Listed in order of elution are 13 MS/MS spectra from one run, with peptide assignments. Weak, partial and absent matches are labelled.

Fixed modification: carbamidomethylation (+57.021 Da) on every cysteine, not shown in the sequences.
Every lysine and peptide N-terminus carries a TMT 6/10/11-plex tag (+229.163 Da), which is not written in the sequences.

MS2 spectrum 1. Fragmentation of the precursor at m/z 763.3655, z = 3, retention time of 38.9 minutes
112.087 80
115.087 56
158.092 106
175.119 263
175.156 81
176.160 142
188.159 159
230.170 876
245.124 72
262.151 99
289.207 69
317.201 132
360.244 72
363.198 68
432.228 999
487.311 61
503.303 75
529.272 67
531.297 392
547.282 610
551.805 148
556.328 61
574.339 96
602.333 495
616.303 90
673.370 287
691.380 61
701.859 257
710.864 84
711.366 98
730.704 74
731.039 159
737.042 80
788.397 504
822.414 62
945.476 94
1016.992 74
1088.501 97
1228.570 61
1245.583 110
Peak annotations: y1 at 175.119, y2 at 262.151, y3 at 363.198, y5 at 547.282, b1 at 317.201, b2 at 432.228, b3 at 531.297, b4 at 602.333, b5 at 673.370, b6 at 788.397, b9 at 1088.501, y1-NH3 at 158.092, y2-NH3 at 245.124, y5-H2O at 529.272, y6-H3PO4 at 616.303, y8-H3PO4^2 at 551.805, y11-H3PO4^2 at 701.859, b12-H3PO4^2 at 822.414, a1 at 289.207, a3 at 503.303, a4 at 574.339, parent-H3PO4^3 at 730.704, immonium R-NH3 at 112.087, whole tag at 230.170, parent-H3PO4^3 iso1 at 731.039
Proposed sequence: SDVAAN[+0.9840]GQDEKS[+79.9663]PSTSR
Confidence: fairly confident, 90%
Formula: C84[13C]8H153N24[15N]2O39P; Error: +0.5 ppm; Matched intensity: 83%; Source protein: Melanoma-associated antigen B6 (MAGEB6, Q8N7X4)

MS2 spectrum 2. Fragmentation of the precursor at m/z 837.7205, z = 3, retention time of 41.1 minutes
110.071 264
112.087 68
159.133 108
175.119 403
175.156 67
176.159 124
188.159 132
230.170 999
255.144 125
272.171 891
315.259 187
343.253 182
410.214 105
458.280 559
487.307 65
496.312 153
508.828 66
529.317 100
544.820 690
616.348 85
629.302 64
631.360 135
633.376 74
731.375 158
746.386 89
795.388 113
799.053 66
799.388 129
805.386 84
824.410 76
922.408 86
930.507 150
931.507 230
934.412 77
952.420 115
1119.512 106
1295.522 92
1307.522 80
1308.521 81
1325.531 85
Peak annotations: y1 at 175.119, y2 at 272.171, b1 at 343.253, b2 at 458.280, b3 at 529.317, b4 at 616.348, b5^2 at 487.307, y2-NH3 at 255.144, y6-H3PO4 at 629.302, y9-H3PO4 at 952.420, y12-H3PO4 at 1325.531, a1 at 315.259, internal DASK at 631.360, immonium H at 110.071, immonium R-NH3 at 112.087, whole tag at 230.170
Proposed sequence: IDASKNEEDEGHSNSS[+79.9663]PR with an M+1 precursor
Confidence: tentative, 60%
Lower-ranked matches: IDASKNEEDEGHS[+79.9663]NSSPR with an M+1 precursor (doubtful, 10%); IDASKNEEDEGHSNS[+79.9663]SPR with an M+1 precursor (doubtful, 5%)
These differ only in where the modification sits.

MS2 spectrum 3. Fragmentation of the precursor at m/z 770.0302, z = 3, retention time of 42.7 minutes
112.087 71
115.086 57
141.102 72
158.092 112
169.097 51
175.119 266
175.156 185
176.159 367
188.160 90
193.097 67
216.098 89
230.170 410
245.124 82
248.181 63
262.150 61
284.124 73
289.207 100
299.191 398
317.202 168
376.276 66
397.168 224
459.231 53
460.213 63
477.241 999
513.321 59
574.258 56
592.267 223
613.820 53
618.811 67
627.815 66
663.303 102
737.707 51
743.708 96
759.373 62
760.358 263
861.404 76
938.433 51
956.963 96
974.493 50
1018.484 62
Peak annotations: y1 at 175.119, y2 at 262.150, y4 at 477.241, y5 at 592.267, y6 at 663.303, y7 at 760.358, b1 at 317.202, b10^2 at 627.815, y1-NH3 at 158.092, y2-NH3 at 245.124, y4-H2O at 459.231, y4-NH3 at 460.213, y5-H2O at 574.258, b10-H2O^2 at 618.811, a1 at 289.207, internal PA-CO at 141.102, internal PA at 169.097, internal SQ at 216.098, internal PAN[+0.9840] at 284.124, immonium R-NH3 at 112.087, whole tag at 230.170
Proposed sequence: SPPREGSQGELT[+79.9663]PAN[+0.9840]SQSR
Confidence: fairly confident, 90%
Formula: C88[13C]4H152N28[15N]O38P; Error: -0.3 ppm; Matched intensity: 61%; Source protein: COP9 signalosome complex subunit 1 (GPS1, Q13098)

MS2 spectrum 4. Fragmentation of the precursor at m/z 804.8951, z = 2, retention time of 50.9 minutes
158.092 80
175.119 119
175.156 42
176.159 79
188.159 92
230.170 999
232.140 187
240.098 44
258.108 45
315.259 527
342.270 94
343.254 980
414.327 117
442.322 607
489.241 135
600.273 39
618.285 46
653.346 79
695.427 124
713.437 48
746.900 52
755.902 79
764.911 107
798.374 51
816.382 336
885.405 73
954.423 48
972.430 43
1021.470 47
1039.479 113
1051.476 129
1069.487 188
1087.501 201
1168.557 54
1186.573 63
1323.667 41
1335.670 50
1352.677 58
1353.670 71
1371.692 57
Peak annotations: y1 at 175.119, y2 at 232.140, y4 at 489.241, y5 at 618.285, y7 at 816.382, b1 at 343.254, b2 at 442.322, y1-NH3 at 158.092, y5-H2O at 600.273, y7-H2O at 798.374, y8-H3PO4 at 885.405, y9-H3PO4 at 972.430, y10-H3PO4 at 1069.487, y11-H3PO4 at 1168.557, b5-H3PO4 at 695.427, a1 at 315.259, a2 at 414.327, parent-H3PO4^2 at 755.902, internal EQ-H2O at 240.098, internal EQ at 258.108, whole tag at 230.170
Proposed sequence: IVPSS[+79.9663]PTEQEGR
Confidence: fairly confident, 90%
Lower-ranked matches: IVPSSPT[+79.9663]EQEGR (doubtful, 5%)
These differ only in where the modification sits.
Formula: C62[13C]4H111N17[15N]O26P; Error: -0.2 ppm; Matched intensity: 77%; Source protein: TP53-binding protein 1 (TP53BP1, Q12888)

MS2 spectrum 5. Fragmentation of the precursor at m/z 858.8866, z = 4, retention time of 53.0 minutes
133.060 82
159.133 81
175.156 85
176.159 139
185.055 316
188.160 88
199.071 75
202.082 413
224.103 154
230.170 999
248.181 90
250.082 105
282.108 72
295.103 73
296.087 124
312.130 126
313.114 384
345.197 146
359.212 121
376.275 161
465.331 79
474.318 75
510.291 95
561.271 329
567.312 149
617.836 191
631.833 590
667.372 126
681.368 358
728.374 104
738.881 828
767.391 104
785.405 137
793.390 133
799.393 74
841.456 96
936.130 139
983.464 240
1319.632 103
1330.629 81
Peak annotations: y1 at 133.060, b1 at 359.212, b3 at 561.271, b5^2 at 510.291, b6^2 at 567.312, b7^2 at 631.833, b8^2 at 681.368, b9^2 at 738.881, b10^2 at 767.391, y2-H3PO4 at 202.082, whole tag at 230.170
Proposed sequence: ESDTKNEVN[+0.9840]GT[+79.9663]SEDIKSEGDTQS[+79.9663]N
Confidence: fairly confident, 85%
Formula: C124[13C]12H223N32[15N]3O63P2; Error: +1.8 ppm; Matched intensity: 52%; Source protein: Luc7-like protein 3 (LUC7L3, O95232)

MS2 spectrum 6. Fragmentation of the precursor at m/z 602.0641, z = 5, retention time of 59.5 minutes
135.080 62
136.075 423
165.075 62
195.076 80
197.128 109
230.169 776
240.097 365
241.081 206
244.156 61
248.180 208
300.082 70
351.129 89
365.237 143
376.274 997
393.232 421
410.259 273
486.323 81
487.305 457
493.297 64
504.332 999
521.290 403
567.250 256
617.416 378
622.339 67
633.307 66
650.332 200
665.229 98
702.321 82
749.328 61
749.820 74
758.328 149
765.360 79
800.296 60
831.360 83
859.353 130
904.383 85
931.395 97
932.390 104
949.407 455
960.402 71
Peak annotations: y1 at 376.274, y2 at 504.332, y3 at 617.416, b1 at 393.232, b2 at 521.290, b3 at 650.332, b4 at 765.360, y2-H2O at 486.323, y2-NH3 at 487.305, y2-NH3^2 at 244.156, b3-NH3 at 633.307, b6-H3PO4 at 949.407, a1 at 365.237, a2 at 493.297, a3 at 622.339, internal PERS[+79.9663]D at 665.229, immonium Y at 136.075, whole tag at 230.169
Proposed sequence: YQEDS[+79.9663]DPERS[+79.9663]DYEEQQLQK with an M+1 precursor
Confidence: tentative, 55%
Lower-ranked matches: YQEDS[+79.9663]DPERSDY[+79.9663]EEQQLQK with an M+1 precursor (doubtful, 35%)
These differ only in where the modification sits.
Source protein: RNA demethylase ALKBH5 (ALKBH5, Q6P6C2)

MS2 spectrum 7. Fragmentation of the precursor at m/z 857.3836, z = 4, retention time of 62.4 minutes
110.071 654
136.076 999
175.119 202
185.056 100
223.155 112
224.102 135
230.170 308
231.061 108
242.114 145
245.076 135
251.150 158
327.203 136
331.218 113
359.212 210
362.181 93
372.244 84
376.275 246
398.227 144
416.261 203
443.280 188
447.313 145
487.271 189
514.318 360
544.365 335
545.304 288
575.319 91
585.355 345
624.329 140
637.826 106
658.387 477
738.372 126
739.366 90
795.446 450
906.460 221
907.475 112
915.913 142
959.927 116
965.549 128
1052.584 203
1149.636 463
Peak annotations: y1 at 175.119, y3 at 416.261, y4 at 545.304, y5 at 658.387, y6 at 795.446, y6^2 at 398.227, y8 at 965.549, y9 at 1052.584, y10 at 1149.636, y10^2 at 575.319, b1 at 359.212, b2 at 487.271, b3 at 624.329, b4 at 738.372, b6-H3PO4 at 906.460, b9-H3PO4^2 at 637.826, a1 at 331.218, internal IH-CO at 223.155, internal PSG-H2O at 224.102, internal PSG at 242.114, internal IH at 251.150, immonium H at 110.071, immonium Y at 136.076, whole tag at 230.170
Proposed sequence: EQHNVS[+79.9663]PRDSAEGNDS[+79.9663]YPSGIHLELQR with an M+2 precursor
Confidence: tentative, 40%
Lower-ranked matches: EQHNVS[+79.9663]PRDS[+79.9663]AEGNDSYPSGIHLELQR with an M+2 precursor (doubtful, 35%); EQHNVS[+79.9663]PRDSAEGNDSY[+79.9663]PSGIHLELQR with an M+2 precursor (doubtful, 20%); EQHNVS[+79.9663]PRDSAEGN[+0.9840]DS[+79.9663]YPSGIHLELQR with an M+1 precursor (doubtful, 5%)
Source protein: Sulfate transporter (SLC26A2, P50443)

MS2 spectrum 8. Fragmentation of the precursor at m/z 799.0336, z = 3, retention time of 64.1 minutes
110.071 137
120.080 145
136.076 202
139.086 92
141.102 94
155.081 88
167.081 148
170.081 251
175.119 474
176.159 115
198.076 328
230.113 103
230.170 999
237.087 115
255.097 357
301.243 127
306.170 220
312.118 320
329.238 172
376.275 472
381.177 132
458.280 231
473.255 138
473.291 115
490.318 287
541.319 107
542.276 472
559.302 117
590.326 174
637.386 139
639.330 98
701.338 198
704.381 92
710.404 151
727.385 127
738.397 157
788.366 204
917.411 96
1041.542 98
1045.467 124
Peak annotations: y1 at 175.119, y5 at 701.338, y6 at 788.366, y7 at 917.411, y8 at 1045.467, b3 at 559.302, b3-NH3 at 542.276, b4-NH3 at 639.330, b5-NH3 at 738.397, whole tag at 230.170
Proposed sequence: QNSPVT[+79.9663]QDGIQESPWQDR with an M+1 precursor
Confidence: tentative, 55%
Lower-ranked matches: Q[+0.9840]NSPVT[+79.9663]QDGIQESPWQDR (doubtful, 15%); QN[+0.9840]SPVT[+79.9663]QDGIQESPWQDR (doubtful, 15%)
A deamidated peptide is hard to tell from a heavier isotope of the unmodified one.
Source protein: Breast cancer anti-estrogen resistance protein 3 (BCAR3, O75815)

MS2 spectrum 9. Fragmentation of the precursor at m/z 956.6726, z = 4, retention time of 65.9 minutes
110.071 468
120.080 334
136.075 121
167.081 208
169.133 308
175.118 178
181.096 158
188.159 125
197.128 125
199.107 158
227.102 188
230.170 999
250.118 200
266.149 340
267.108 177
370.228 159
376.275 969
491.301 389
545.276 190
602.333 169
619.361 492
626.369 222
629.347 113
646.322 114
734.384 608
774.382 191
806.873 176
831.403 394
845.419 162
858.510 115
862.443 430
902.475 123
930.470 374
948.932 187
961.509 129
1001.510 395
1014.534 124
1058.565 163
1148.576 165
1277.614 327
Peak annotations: y1 at 376.275, y2 at 491.301, y3 at 619.361, y4 at 734.384, y5 at 862.443, y6 at 961.509, y7 at 1058.565, b3 at 545.276, b4 at 646.322, b5 at 774.382, b6 at 831.403, b7 at 930.470, b8 at 1001.510, b9 at 1148.576, b10 at 1277.614, y3-NH3 at 602.333, y5-NH3 at 845.419, b13-H3PO4^2 at 806.873, a7 at 902.475, internal PV-CO at 169.133, internal PV at 197.128, internal EH at 267.108, immonium H at 110.071, immonium F at 120.080, whole tag at 230.170
Proposed sequence: EGETQGVAFEHES[+79.9663]PADFQNSQS[+79.9663]PVQDQDK with an M+1 precursor
Confidence: leaning, 70%
Lower-ranked matches: EGETQGVAFEHES[+79.9663]PADFQNS[+79.9663]QSPVQDQDK with an M+1 precursor (doubtful, 20%)
These differ only in where the modification sits.
Source protein: RNA-binding protein 6 (RBM6, P78332)

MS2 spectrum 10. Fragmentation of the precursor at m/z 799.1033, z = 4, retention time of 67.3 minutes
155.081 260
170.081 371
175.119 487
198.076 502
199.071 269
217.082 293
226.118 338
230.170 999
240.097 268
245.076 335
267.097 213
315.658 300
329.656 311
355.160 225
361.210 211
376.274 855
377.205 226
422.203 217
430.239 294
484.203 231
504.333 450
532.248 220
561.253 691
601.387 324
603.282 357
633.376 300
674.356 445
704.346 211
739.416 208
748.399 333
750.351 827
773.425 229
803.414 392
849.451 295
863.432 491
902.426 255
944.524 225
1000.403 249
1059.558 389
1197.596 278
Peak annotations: y1 at 175.119, y4 at 430.239, b1 at 377.205, b4 at 704.346, b5 at 803.414, b5-CH4SO at 739.416, whole tag at 230.170
Proposed sequence: M[+15.9949]PETVPQEEMPGPPLNSES[+79.9663]GEEAPTGR with an M+2 precursor
Confidence: doubtful, 25%
Lower-ranked matches: M[+15.9949]PETVPQEEMPGPPLN[+0.9840]S[+79.9663]ESGEEAPTGR with an M+1 precursor (doubtful, 15%); M[+15.9949]PETVPQEEMPGPPLNS[+79.9663]ESGEEAPTGR with an M+2 precursor (doubtful, 10%)

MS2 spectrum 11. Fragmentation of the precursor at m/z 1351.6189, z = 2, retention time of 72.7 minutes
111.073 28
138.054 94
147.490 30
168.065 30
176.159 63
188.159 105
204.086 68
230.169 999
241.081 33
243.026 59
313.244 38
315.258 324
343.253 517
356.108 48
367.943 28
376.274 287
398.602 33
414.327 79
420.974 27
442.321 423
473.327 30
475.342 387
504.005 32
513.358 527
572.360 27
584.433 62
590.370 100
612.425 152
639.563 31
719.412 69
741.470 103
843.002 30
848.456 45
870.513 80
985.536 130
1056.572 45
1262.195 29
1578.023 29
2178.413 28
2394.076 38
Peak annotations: y1 at 376.274, y2 at 475.342, y3 at 590.370, y4 at 719.412, y5 at 848.456, b1 at 343.253, b2 at 442.321, b3 at 513.358, b4 at 612.425, b5 at 741.470, b6 at 870.513, b7 at 985.536, b8 at 1056.572, y3-H2O at 572.360, a1 at 315.258, a2 at 414.327, a4 at 584.433, whole tag at 230.169
Proposed sequence: LVAVEEDAES[+79.9663]EDEEEEDVK
Confidence: confident, 99%
Formula: C104[13C]8H179N22[15N]2O50P; Error: +3.1 ppm; Matched intensity: 82%; Source protein: Nucleophosmin (NPM1, P06748)

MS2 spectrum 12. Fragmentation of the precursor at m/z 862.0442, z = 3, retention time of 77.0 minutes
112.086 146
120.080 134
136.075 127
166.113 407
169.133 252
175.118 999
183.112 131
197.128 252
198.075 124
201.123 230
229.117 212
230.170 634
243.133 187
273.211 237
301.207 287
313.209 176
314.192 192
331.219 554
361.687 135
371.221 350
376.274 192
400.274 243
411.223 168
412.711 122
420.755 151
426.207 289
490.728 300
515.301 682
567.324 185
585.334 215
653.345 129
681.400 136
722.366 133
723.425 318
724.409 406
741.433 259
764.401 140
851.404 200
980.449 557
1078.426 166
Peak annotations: y1 at 175.118, y2 at 331.219, y2^2 at 166.113, y6 at 741.433, y6^2 at 371.221, y7^2 at 420.755, b1 at 301.207, b2 at 400.274, b3 at 515.301, y2-H2O at 313.209, y2-NH3 at 314.192, y6-H2O at 723.425, y6-NH3 at 724.409, a1 at 273.211, internal VP-CO at 169.133, internal VP at 197.128, internal EV-CO at 201.123, internal EV at 229.117, internal EI at 243.133, internal PVVD at 411.223, internal PVVDR at 567.324, immonium R-NH3 at 112.086, whole tag at 230.170
Proposed sequence: AVDS[+79.9663]S[+79.9663]S[+79.9663]EEIEVEVPVVDRR
Confidence: leaning, 80%

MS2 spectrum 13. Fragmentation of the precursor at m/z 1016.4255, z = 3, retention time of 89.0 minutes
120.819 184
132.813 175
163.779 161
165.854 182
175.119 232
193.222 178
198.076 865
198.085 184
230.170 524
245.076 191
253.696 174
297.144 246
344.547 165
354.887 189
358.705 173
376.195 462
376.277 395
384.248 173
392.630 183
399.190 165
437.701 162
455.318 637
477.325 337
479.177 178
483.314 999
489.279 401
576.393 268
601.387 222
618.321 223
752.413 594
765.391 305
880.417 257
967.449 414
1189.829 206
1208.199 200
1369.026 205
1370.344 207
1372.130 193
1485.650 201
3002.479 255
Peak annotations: y1 at 175.119, y3 at 376.195, y4 at 489.279, y5 at 618.321, y6 at 765.391, y7 at 880.417, y8 at 967.449, b2 at 384.248, b3 at 483.314, b6 at 752.413, a3 at 455.318, internal ED at 245.076, internal SDFE at 479.177, whole tag at 230.170
Proposed sequence: GPVPGDLS[+79.9663]QTS[+79.9663]EDQS[+79.9663]LSDFEISNR
Confidence: tentative, 40%
Lower-ranked matches: GPVPGDLS[+79.9663]QT[+79.9663]SEDQS[+79.9663]LSDFEISNR (doubtful, 25%); GPVPGDLS[+79.9663]QT[+79.9663]S[+79.9663]EDQSLSDFEISNR (doubtful, 10%); GPVPGDLSQT[+79.9663]S[+79.9663]EDQS[+79.9663]LSDFEISNR (doubtful, 5%)
These differ only in where the modification sits.
Source protein: Sorting nexin-29 (SNX29, Q8TEQ0)

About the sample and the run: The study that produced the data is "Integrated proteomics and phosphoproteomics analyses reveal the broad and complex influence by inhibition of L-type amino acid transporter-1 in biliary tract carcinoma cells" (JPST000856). The sample under study is from Homo sapiens. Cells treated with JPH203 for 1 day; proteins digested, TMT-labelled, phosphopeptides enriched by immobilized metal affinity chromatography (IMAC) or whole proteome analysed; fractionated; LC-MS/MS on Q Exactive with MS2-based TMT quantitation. Experimental condition: strain: KKU-100; material: biliary tract cancer cells; extract: IMAC phosphopeptide enrichment. The protease used was trypsin. Recorded on Q Exactive.